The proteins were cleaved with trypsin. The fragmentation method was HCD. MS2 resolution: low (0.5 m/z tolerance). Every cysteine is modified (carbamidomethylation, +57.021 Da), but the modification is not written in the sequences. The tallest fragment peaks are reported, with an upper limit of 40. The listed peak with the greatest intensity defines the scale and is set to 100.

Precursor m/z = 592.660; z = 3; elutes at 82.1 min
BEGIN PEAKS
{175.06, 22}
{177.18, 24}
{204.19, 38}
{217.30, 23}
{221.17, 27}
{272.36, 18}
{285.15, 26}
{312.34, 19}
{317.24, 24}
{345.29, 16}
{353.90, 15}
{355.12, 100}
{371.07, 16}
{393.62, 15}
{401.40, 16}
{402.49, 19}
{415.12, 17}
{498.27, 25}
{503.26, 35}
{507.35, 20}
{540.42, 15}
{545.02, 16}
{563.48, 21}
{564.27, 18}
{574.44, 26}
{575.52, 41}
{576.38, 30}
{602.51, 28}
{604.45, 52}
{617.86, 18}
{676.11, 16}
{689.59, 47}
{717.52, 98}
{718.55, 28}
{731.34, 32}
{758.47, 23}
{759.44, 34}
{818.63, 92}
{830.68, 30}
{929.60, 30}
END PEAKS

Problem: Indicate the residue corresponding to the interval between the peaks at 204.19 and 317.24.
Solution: A gap of 113.05 fits leucine or isoleucine (L/I), residue mass 113.08.

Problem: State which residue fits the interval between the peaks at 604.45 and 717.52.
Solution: Observed difference: 113.07. Matching residue: leucine or isoleucine (L/I). Residue mass: 113.08.

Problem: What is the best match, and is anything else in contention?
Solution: LPHAAGGLLQSEVDALGK
Estimated confidence: very high

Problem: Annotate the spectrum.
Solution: 717.52 = b8+; 818.63 = y8+; 604.45 = b7+; 204.19 = y2+; 503.26 = y5+; 731.34 = y7+; 830.68 = b9+; 929.60 = y9-NH3+; 602.51 = y6+; 718.55 = b8+ isotope; 317.24 = y3+; 175.06 = b3++; 401.40 = b4-H2O+